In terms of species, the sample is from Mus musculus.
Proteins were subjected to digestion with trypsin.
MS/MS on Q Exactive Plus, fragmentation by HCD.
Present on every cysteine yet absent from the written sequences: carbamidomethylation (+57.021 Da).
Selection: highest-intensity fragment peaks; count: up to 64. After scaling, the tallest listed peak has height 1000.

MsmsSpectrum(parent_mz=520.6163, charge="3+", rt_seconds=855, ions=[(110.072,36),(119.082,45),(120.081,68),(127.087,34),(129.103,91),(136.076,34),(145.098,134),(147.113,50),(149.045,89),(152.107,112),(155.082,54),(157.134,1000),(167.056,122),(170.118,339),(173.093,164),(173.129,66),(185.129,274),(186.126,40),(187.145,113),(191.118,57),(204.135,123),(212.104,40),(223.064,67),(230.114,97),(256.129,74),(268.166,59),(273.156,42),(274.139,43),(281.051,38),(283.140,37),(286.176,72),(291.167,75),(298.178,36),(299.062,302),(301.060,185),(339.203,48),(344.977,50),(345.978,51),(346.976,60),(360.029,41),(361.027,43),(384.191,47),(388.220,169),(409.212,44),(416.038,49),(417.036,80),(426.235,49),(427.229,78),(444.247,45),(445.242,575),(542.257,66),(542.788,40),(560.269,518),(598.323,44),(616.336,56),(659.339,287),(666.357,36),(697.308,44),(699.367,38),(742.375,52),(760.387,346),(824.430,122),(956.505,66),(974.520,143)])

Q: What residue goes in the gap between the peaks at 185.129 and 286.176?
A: The residue matching the gap of 101.047 is threonine (T), residue mass 101.048.

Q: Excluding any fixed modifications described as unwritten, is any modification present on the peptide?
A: Affirmative: hydroxyisobutyrylation on K7.

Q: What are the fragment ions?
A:
147.113 → y(1)+ +K
204.135 → y(2)+ +G
291.167 → y(3)+ +S
388.220 → y(4)+ +P
445.242 → y(5)+ +G
560.269 → y(6)+ +D
659.339 → y(7)+ +V
760.387 → y(8)+ +T
974.520 → y(9)+ +K[+86.0368]
185.129 → b(2)+ +AI
286.176 → b(3)+ +T
129.103 → y(1)-H2O+
186.126 → y(2)-H2O+
273.156 → y(3)-H2O+
274.139 → y(3)-NH3+
427.229 → y(5)-H2O+
542.257 → y(6)-H2O+
742.375 → y(8)-H2O+
956.505 → y(9)-H2O+
542.788 → y(10)-H2O++
268.166 → b(3)-H2O+
339.203 → b(4)-H2O+
157.134 → a(2)+
127.087 → internal-GP-CO
145.098 → internal-TA-CO
155.082 → internal-GP
173.093 → internal-TA
212.104 → internal-TQ-H2O
230.114 → internal-TQ
426.235 → internal-TQK[+86.0368]-H2O
444.247 → internal-TQK[+86.0368]

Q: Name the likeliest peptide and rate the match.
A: AITATQK[+86.0368]TVDGPSGK (confidence 90%)

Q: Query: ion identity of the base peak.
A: The peak at m/z 157.134 is a(2)+: the first 2 residues (AI), charge 1+, minus CO.

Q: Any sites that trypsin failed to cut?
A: There are none.

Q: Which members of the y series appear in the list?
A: y1, y2, y3, y4, y5, y6, y7, y8 and y9.